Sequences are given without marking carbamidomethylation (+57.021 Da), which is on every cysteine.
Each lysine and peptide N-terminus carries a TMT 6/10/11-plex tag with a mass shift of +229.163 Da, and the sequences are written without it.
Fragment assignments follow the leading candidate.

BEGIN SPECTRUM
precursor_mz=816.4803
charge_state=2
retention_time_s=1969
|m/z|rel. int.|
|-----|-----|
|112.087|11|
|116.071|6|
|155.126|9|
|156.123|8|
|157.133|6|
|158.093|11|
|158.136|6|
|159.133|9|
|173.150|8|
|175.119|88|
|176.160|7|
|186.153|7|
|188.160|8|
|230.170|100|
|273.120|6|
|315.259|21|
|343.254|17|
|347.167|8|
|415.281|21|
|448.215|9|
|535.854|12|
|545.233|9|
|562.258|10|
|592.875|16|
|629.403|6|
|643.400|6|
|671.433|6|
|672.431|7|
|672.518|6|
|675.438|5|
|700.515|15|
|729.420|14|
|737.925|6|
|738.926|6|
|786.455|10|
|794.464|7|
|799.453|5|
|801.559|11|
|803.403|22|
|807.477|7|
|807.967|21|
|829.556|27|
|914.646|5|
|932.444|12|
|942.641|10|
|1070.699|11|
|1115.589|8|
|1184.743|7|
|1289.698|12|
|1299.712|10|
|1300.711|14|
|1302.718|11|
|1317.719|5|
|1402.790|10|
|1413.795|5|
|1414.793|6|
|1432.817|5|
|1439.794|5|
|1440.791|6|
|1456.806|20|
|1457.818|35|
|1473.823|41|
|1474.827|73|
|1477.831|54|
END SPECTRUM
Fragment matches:
m/z 112.087: immonium R-NH3
m/z 158.093: y_1-NH3
m/z 175.119: y_1
m/z 230.170: tag ion
m/z 273.120: y_2-NH3
m/z 315.259: a_1
m/z 343.254: b_1
m/z 347.167: y_3
m/z 448.215: y_4
m/z 535.854: b_5 2+
m/z 545.233: y_5-NH3
m/z 562.258: y_5
m/z 592.875: b_6 2+
m/z 643.400: b_7 2+
m/z 672.518: a_2
m/z 700.515: b_2
m/z 729.420: b_9 2+
m/z 801.559: a_3
m/z 803.403: y_7
m/z 807.477: precursor-H2O 2+
m/z 807.967: precursor-NH3 2+
m/z 829.556: b_3
m/z 914.646: a_4
m/z 932.444: y_8
m/z 942.641: b_4
m/z 1070.699: b_5
m/z 1184.743: b_6
m/z 1289.698: y_9
Candidate sequences: {"IKEIQNTGDR": "secure, 99%"}
Modifications: only the fixed ones
Theoretical neutral mass: 1630.9408 Da
Explained intensity: 52%
Bond coverage: 8 of 9
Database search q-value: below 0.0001
Source protein: Plectin (Plec, Q9QXS1)
Taxon: Mus musculus
Precursor neutral mass: 1630.946 Da

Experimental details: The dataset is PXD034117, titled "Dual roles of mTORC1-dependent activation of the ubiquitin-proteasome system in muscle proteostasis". Sample from Mus musculus. Sample conditions: material: skeletal muscle. Protein digestion was performed with trypsin. Measured on Q Exactive HF.